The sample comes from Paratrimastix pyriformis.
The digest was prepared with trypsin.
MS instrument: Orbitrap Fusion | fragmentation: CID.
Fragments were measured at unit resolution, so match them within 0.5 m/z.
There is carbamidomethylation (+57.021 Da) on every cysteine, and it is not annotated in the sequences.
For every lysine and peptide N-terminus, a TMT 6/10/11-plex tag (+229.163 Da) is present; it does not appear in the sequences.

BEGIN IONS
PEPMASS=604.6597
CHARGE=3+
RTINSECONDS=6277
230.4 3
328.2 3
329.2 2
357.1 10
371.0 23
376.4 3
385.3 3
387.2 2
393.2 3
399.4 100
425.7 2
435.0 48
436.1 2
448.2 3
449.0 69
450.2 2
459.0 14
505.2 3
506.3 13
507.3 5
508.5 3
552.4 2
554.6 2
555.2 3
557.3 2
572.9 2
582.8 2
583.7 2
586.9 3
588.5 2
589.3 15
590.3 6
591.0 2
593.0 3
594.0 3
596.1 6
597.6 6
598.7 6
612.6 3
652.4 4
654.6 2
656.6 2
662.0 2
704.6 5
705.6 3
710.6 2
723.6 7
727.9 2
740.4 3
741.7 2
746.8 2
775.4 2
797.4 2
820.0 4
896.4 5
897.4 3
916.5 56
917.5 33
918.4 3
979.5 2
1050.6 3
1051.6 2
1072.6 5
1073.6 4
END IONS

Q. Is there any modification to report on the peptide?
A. Negative.

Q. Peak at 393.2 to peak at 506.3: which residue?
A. The observed gap, 113.1, agrees with the residue mass of leucine or isoleucine (L/I), 113.1.

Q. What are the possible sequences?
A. YIPHGVPDDFGPLR (99%)

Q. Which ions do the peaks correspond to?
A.
385.3	y3 +PLR
589.3	y5 +FG
916.5	y8 +PDD
459.0	y8^2
1072.6	y10 +GV
393.2	b1 +Y
506.3	b2 +I
740.4	b4 +PH
371.0	b4^2
797.4	b5 +G
399.4	b5^2
449.0	b6^2 +V
612.6	b9^2 +PDD
507.3	b2 M+1
590.3	y5 M+1
917.5	y8 M+1

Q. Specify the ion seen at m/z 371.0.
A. The peak at m/z 371.0 is assigned to b4^2, which represents the first 4 residues (YIPH), charge 2+.